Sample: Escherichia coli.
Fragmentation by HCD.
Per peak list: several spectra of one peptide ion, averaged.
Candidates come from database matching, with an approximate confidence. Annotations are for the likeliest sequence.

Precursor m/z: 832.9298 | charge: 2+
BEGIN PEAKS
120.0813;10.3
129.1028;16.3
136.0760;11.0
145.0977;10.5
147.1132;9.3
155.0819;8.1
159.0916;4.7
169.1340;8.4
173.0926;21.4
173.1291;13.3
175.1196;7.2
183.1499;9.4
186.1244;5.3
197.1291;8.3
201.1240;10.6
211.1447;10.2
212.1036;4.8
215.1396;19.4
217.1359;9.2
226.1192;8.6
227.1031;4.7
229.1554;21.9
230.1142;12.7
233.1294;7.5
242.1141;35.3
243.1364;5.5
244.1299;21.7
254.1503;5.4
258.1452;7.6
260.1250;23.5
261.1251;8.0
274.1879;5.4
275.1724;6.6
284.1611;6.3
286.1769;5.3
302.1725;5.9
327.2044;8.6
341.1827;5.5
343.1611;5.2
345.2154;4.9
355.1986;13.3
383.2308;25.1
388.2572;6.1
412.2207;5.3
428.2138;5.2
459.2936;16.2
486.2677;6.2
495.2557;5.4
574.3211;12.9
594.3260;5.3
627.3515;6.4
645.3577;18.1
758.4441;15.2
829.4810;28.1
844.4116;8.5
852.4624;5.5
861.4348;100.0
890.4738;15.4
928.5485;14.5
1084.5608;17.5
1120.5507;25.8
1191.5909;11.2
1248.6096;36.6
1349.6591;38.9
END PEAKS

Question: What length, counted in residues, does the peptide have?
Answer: Residues: 17.

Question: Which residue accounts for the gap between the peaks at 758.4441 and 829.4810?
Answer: The gap is 71.0369, which matches alanine (A), residue mass 71.0371.

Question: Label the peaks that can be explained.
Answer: y(1) +K = 147.1132; y(2) +Q = 275.1724; y(3) +L = 388.2572; y(4) +A = 459.2936; y(5) +D = 574.3211; y(6) +A = 645.3577; y(7) +L = 758.4441; y(8) +A = 829.4810; y(9) +V = 928.5485; b(2) +TA = 173.0926; b(3) +S = 260.1250; y(1)-H2O = 129.1028; y(2)-NH3 = 258.1452; y(6)-H2O = 627.3515; b(2)-H2O = 155.0819; b(3)-H2O = 242.1141; b(4)-H2O = 355.1986; a(2) = 145.0977; internal TGA-H2O = 212.1036; internal TGA = 230.1142; internal SIT-H2O = 284.1611; internal SIT = 302.1725; internal DALQ = 428.2138; b(3) 13C = 261.1251

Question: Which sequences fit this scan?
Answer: TASITGAC(+31.99)VALADALQK
Reliability: firm, 99%